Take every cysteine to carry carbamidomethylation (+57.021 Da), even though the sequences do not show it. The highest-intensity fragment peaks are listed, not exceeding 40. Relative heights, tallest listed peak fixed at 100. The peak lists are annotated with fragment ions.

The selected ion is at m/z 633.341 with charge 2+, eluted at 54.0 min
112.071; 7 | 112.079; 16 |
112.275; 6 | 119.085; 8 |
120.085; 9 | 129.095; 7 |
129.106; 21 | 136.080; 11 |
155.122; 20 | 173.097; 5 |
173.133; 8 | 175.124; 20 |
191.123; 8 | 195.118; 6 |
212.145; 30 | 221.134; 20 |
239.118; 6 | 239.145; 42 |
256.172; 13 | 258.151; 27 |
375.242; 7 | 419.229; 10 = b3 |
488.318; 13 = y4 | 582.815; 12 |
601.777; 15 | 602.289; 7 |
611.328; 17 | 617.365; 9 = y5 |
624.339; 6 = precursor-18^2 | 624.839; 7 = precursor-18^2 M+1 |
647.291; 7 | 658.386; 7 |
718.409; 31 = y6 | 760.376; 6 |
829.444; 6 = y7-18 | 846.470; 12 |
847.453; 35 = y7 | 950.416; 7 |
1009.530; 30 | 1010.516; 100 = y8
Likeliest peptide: [Delta:H(2)C(2)]-TKYETELSLR
Reliability: likely
Alternatives: none found
Precursor neutral mass: 1264.667 Da

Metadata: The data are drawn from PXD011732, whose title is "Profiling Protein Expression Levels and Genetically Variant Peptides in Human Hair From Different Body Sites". Sample species: Homo sapiens. The peptides result from digestion with trypsin. Fragmentation by HCD; spectra measured on Q Exactive.